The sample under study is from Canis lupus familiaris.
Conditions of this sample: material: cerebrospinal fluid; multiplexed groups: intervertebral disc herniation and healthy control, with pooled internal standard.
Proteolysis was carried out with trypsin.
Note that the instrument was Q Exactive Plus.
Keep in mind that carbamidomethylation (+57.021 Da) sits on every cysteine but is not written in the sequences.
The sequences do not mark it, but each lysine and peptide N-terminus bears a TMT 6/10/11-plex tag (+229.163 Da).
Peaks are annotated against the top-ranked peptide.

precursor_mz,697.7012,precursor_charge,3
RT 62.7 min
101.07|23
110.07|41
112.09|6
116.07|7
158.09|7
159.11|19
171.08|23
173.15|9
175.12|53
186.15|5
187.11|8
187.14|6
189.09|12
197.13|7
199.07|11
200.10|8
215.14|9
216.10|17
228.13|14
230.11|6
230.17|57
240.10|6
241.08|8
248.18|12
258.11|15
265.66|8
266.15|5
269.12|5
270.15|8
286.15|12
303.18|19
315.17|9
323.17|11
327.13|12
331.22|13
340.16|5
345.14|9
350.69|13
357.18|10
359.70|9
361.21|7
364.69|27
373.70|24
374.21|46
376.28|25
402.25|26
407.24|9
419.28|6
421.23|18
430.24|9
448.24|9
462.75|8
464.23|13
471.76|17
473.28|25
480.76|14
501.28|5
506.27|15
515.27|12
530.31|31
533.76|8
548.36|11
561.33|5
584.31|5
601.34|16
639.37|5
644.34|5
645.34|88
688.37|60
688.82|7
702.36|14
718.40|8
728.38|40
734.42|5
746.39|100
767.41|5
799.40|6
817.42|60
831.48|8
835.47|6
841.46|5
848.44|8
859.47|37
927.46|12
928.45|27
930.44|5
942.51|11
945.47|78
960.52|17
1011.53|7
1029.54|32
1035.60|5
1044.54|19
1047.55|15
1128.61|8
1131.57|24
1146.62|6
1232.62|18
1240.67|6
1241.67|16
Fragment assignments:
175.12 y1
303.18 y2
374.21 y3
473.28 y4
601.34 y5
688.37 y6
817.42 y7
945.47 y8
1044.54 y9
1131.57 y10
1232.62 y11
331.22 b1
402.25 b2
530.31 b3
645.34 b4
746.39 b5
859.47 b6
960.52 b7
1047.55 b8
1146.62 b9
158.09 y1-NH3
286.15 y2-NH3
357.18 y3-NH3
584.31 y5-NH3
799.40 y7-H2O
927.46 y8-H2O
928.45 y8-NH3
464.23 y8-H2O++
728.38 b5-H2O
841.46 b6-H2O
942.51 b7-H2O
1029.54 b8-H2O
1128.61 b9-H2O
718.40 a5
831.48 a6
159.11 internal-SV-CO
171.08 internal-TS-H2O
187.11 internal-SV
187.14 internal-TL-CO
189.09 internal-TS
197.13 internal-TL-H2O
200.10 internal-AQ
215.14 internal-TL
216.10 internal-SQ
228.13 internal-VQ
230.11 internal-QE-CO
240.10 internal-QE-H2O
258.11 internal-QE
315.17 internal-SVQ
327.13 internal-QDT-H2O
345.14 internal-QDT
101.07 immonium Q
112.09 immonium R-NH3
230.17 tag ion
Putative peptide: TAQDTLTSVQESQVAQR
Confidence in the match: almost certain
Modified residues: only the fixed ones
Calculated monoisotopic mass: 2090.0807 Da
Matched intensity: 72%
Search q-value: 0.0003
Order not shown by the fragments: none